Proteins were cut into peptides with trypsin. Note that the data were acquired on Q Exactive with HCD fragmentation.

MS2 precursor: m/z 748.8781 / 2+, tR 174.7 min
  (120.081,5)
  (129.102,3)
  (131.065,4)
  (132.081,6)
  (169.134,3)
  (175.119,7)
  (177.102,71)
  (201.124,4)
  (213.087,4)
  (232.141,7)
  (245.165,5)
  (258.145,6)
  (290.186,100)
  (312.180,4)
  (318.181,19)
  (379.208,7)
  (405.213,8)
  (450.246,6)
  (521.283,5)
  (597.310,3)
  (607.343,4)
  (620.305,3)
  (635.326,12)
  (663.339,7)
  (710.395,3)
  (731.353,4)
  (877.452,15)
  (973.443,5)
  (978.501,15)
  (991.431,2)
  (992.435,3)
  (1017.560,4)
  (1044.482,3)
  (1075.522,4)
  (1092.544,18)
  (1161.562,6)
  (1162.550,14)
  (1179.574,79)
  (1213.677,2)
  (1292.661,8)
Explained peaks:
- 175.119: y1
- 232.141: y2
- 379.208: y3
- 450.246: y4
- 521.283: y5
- 635.326: y6
- 877.452: y8
- 978.501: y9
- 1092.544: y10
- 1179.574: y11
- 1292.661: y12
- 318.181: b2
- 405.213: b3
- 620.305: b5
- 1075.522: y10-NH3
- 1161.562: y11-H2O
- 1162.550: y11-NH3
- 177.102: a1
- 290.186: a2
- 201.124: internal-LS
- 120.081: imm(F)
Best match: (cam)-FLSNTELNAAFGR [80%]; another sequence or form [20%]